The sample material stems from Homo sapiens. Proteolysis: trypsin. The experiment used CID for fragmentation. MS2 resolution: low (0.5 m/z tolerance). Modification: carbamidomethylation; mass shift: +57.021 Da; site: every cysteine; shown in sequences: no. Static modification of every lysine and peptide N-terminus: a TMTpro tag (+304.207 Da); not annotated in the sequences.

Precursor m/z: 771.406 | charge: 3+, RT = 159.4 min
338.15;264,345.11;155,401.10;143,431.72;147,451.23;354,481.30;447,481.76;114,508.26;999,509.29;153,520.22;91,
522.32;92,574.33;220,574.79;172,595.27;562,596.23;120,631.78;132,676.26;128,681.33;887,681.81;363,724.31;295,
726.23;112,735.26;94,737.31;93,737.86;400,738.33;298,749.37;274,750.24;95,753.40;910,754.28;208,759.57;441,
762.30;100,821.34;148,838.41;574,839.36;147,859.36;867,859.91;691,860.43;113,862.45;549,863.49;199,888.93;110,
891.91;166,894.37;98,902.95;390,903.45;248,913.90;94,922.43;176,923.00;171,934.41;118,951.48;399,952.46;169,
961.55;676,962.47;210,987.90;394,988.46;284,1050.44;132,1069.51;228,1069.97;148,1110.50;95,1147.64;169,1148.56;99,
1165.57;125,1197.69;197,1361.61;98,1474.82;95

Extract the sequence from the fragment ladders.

Precursor neutral mass is 2311.196 Da (m/z 771.406, charge state 3+).

From the C-terminus, the y series, with water plus one proton (19.018) as its origin:
y2 338.15: +319.13 = a gap (could be R + Y, in either order)
y3 451.23: +113.08 = L/I
y4 508.26: +57.03 = G
y5 595.27: +87.01 = S
y6 724.31: +129.04 = E
y7 838.41: +114.10 = N
y8 951.48: +113.07 = L/I
y9 1050.44: +98.96 = V
y10 1165.57: +115.13 = D
Mass difference, last y ion to MH+: 1146.63 = a gap (residues unknown)

b-ion series, N-terminus onward, starting at 1.007 (a proton):
b ion 749.37: +748.36 = a gap (residues unknown)
b ion 862.45: +113.08 = L/I
b ion 961.55: +99.10 = V
b ion 1147.64: +186.09 = W
b ion 1361.61: +213.97 = a gap (could be D + V, or L/I + T, in either order)
b ion 1474.82: +113.21 = L/I

The steps fix [748.36]LVWDVLNESGL[319.13], where a mass stands for residues that they leave open. I and L are not distinguished.

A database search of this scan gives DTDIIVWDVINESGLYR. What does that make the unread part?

Gap 748.36 -> [+304.2071]-DTDI (748.393)
Gap 319.13 -> YR (319.164)
The peptide's calculated mass is 2311.202 Da.

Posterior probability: 99%
Matched peaks: y4 (508.26), b9^2 (681.33), b12^2 (859.36), b6 (961.55), y7 (838.41), y5 (595.27), b5 (862.45), b6^2 (481.30), b10^2 (737.86), y8 (951.48), b15^2 (987.90), b13^2 (902.95), y3 (451.23), y6 (724.31), b4 (749.37), y2 (338.15), b16^2 (1069.51), y10-18^2 or b7^2 (574.33), b6 isotope (962.47), b5 isotope (863.49), b14-18^2 (922.43), b7 (1147.64), y8 isotope (952.46), y4 isotope (509.29), y7-17 (821.34), y7 isotope (839.36), b8^2 (631.78), y9 (1050.44), y11^2 (676.26), y10 (1165.57), y5 isotope (596.23), y8-17 (934.41), y12^2 (726.23), b7 isotope (1148.56), b9 (1361.61), b4 isotope (750.24), b10 (1474.82)